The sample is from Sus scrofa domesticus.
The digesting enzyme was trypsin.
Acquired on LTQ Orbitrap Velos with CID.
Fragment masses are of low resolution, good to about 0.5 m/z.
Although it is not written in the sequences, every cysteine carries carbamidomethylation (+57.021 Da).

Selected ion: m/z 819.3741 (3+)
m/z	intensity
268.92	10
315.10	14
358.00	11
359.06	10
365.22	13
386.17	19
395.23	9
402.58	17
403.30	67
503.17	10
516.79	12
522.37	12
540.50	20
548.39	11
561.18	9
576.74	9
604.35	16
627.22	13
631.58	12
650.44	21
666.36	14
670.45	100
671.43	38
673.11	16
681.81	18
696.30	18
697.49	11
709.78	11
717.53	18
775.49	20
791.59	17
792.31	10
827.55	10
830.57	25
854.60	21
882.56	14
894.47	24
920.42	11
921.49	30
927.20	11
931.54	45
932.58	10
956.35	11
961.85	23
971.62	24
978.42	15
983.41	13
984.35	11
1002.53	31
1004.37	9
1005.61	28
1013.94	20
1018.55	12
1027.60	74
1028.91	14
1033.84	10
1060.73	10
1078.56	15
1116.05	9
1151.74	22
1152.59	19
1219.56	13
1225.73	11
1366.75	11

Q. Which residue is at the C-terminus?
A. Arginine (R).

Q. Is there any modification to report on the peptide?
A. No, none.

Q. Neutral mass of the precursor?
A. It comes to 2455.100 Da, via (m/z − 1.00728) × 3.

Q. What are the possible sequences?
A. VKDCVFCELTDSATCPGIPMR
Confidence in the match: 0.99

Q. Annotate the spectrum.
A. 403.30: y3, 670.45: y6, 671.43: y6 iso1, 709.78: y13(2+), 830.57: y7, 854.60: y15(2+), 931.54: y8, 932.58: y8 iso1, 1002.53: y9, 1018.55: b18-H2O(2+), 1027.60: b18(2+), 1151.74: b9, 1152.59: b9 iso1

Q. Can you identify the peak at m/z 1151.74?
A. Assignment for m/z 1151.74: b9, i.e. the first 9 residues (VKDCVFCEL), charge 1+.

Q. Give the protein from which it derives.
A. Sperm acrosome associated 4 (SPACA4, D5K890), residues 20 to 40.

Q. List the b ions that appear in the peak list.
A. b9 and b18.